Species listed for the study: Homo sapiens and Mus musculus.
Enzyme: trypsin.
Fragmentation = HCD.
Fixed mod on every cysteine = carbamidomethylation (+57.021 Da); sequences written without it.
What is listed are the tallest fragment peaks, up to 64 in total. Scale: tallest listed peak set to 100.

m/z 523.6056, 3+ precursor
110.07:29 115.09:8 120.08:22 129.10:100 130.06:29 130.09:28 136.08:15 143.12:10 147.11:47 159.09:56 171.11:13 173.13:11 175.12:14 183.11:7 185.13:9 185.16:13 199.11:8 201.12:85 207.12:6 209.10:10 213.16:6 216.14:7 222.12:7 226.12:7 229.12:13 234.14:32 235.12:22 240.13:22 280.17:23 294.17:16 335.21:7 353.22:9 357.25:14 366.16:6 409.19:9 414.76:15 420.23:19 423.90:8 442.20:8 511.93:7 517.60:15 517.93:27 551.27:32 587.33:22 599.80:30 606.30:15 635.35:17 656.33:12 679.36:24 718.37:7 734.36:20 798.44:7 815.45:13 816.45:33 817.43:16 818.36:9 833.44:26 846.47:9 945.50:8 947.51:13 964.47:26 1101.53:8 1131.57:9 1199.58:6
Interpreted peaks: 110.07 = imm(H), 129.10 = y1-H2O, 130.09 = y1-NH3, 147.11 = y1, 159.09 = imm(W), 207.12 = int. PH-CO, 216.14 = y2-H2O, 234.14 = y2, 235.12 = int. PH, 240.13 = b2-H2O, 294.17 = b5-H2O++, 353.22 = b3-H2O, 366.16 = int. PHM, 420.23 = y3, 517.60 = precursor-H2O+++, 517.93 = precursor-NH3+++, 551.27 = y8++, 587.33 = b5-H2O, 599.80 = y9++, 606.30 = y4, 656.33 = y10++, 718.37 = b6-H2O, 734.36 = y5, 817.43 = b7-H2O, 833.44 = y6, 945.50 = b8-H2O, 964.47 = y7, 1101.53 = y8, 1131.57 = b9-H2O
Candidate: EKLPHMVQWWSK
Est. probability: 99%
Modifications: none
Share of listed intensity explained: 57%
Bond coverage: 10 of 11
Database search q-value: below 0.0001
From protein: 7-methylguanosine phosphate-specific 5'-nucleotidase (Nt5c3b, Q3UFY7)
Taxon: Mus musculus
Neutral mass: 1567.795 Da